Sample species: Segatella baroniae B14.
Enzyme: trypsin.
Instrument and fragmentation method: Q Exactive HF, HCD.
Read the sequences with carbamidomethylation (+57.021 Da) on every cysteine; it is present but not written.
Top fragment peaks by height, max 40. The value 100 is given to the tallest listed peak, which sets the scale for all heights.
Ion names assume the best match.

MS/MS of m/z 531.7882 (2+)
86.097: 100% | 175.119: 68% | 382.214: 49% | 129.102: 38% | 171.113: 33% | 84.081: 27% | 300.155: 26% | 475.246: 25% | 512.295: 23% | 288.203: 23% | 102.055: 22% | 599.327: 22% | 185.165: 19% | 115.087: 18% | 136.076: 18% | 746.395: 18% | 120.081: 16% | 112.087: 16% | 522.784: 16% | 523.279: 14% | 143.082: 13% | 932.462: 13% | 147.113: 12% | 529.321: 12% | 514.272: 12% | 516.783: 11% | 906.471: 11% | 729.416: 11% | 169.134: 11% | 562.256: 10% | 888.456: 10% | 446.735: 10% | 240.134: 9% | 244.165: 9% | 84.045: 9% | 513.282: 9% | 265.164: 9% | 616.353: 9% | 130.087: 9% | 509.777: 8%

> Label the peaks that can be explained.
y1 175.119
y4 529.321
y4++ 265.164
y5 616.353
y6++ 382.214
y7++ 446.735
y8++ 475.246
b2 171.113
b3 300.155
b8 888.456
y4-NH3 512.295
y5-NH3 599.327
y6-NH3 746.395
y8-NH3 932.462
p-H2O++ 522.784
p-NH3++ 523.279
immonium E-H2O 84.045
immonium L/I 86.097
immonium E 102.055
immonium R-NH3 112.087
immonium F 120.081

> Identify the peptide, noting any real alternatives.
LGEFSPTRR, probability 99%

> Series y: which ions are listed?
y1, y4, y5, y6, y7 and y8.

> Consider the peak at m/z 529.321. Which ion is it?
It is y4 at m/z 529.321: the last 4 residues (PTRR), charge 1+.